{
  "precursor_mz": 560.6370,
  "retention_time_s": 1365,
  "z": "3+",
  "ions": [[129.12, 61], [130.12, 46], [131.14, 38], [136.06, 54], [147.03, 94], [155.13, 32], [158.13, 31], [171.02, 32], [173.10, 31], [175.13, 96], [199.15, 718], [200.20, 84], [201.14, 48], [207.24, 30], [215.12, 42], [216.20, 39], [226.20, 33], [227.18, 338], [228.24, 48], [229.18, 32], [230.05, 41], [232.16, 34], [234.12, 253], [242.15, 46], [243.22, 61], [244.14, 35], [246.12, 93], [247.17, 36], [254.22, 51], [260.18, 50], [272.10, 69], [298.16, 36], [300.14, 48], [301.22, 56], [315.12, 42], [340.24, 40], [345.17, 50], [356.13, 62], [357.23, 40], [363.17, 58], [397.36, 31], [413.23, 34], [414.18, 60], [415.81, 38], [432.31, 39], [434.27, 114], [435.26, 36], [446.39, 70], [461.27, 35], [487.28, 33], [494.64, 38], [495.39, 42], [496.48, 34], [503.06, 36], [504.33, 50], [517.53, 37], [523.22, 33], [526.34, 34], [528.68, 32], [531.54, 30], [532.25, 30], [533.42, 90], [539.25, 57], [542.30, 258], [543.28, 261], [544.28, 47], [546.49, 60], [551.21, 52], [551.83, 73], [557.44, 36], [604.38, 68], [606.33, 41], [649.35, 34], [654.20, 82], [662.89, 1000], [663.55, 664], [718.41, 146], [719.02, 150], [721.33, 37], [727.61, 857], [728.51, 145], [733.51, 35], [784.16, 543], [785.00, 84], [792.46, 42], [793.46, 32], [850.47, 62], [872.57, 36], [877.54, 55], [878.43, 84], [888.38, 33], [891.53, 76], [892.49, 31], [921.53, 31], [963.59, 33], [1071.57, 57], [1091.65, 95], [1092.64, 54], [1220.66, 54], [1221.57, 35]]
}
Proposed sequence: LLEPRPSGPEAVAESK - almost certain, 99%
Elemental formula: C73H122N20O25
Error: +0.1 ppm
Bond coverage: 11 of 15
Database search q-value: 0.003
Source protein: Periaxin (Prx, O55103)
Residues: 400-415
Order not fixed by the main ion series: P4-R5, P6-G8, P9-E10
Identified fragments:
| m/z | ion |
|---|---|
| 129.12 | y1-H2O |
| 147.03 | y1 |
| 199.15 | a2 |
| 227.18 | b2 |
| 234.12 | y2 |
| 345.17 | y3-H2O |
| 356.13 | b3 |
| 363.17 | y3 |
| 415.81 | y8 2+ |
| 434.27 | y4 |
| 533.42 | y5 |
| 604.38 | y6 |
| 662.89 | y13 2+ |
| 718.41 | y14-H2O 2+ |
| 727.61 | y14 2+ |
| 784.16 | y15 2+ |
| 850.47 | b8 |
| 1071.57 | y11 |

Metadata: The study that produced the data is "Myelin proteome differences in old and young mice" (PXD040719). The material is from Mus musculus. The sample: strain: C57BL/6J; material: sciatic nerve myelin fraction (pooled nerves); extract: myelin isolated by sucrose gradient ultracentrifugation. Cleaved with trypsin. Peptides were fragmented with HCD and the spectra were recorded on Orbitrap Fusion Lumos. Low-resolution MS/MS; allow 0.5 m/z on fragment masses.